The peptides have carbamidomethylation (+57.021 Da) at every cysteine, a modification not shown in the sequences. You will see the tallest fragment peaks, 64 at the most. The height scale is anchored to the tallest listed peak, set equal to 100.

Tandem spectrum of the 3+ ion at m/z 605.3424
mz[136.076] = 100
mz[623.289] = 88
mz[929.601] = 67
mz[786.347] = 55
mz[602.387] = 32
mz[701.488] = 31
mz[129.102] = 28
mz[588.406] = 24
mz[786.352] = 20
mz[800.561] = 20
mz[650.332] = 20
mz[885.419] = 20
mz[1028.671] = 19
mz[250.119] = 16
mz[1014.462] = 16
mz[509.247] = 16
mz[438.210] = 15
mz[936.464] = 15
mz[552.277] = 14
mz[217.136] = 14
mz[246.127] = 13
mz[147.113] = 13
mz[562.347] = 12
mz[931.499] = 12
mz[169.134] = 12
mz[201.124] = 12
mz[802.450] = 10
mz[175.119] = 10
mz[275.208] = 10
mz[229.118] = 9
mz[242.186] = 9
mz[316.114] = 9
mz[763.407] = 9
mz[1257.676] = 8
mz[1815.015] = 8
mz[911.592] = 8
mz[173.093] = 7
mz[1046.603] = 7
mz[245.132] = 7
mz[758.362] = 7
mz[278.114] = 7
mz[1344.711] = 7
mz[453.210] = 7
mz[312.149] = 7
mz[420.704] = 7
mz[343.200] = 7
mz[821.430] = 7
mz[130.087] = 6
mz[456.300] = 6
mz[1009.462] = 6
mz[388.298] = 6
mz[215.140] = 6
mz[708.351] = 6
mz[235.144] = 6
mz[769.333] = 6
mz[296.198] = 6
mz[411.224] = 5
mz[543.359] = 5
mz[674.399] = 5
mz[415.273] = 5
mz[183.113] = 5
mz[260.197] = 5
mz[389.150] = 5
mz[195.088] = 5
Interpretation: HGATAANYVEVISLLKK [0.99]
Formula: C82H136N22O24; Theoretical neutral mass: 1813.0098 Da; Mass error: -2.4 ppm; Matched intensity: 62%; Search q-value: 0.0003; Protein match: Glycerol-3-phosphate dehydrogenase (NEMVEDRAFT_v1g246617, A7SPN7); Organism: Nematostella vectensis; Measured neutral mass: 1813.005 Da; Order not shown by the fragments: H1-G2, A3-A5, S13-L15
Fragment annotation:
147.11 y(1)
275.21 y(2)
588.41 y(5)
701.49 y(6)
800.56 y(7)
929.60 y(8)
1028.67 y(9)
195.09 b(2)
438.21 b(5)
509.25 b(6)
623.29 b(7)
312.15 b(7)^2+
786.35 b(8)
885.42 b(9)
1014.46 b(10)
129.10 y(1)-18
130.09 y(1)-17
911.59 y(8)-18
456.30 y(8)-18^2+
769.33 b(8)-17
758.36 a(8)
173.09 int(AT)
183.11 int(IS-18)
201.12 int(IS)
229.12 int(VE)
242.19 int(LK)
250.12 int(NY-28)
278.11 int(NY)
136.08 immonium Y

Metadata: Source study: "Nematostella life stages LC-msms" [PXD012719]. Organism of origin: Nematostella vectensis. enzyme=trypsin. Analysis was carried out on Q Exactive. These are deconvoluted peaks, so an ion of higher charge, the precursor included, can appear at its 1+ m/z.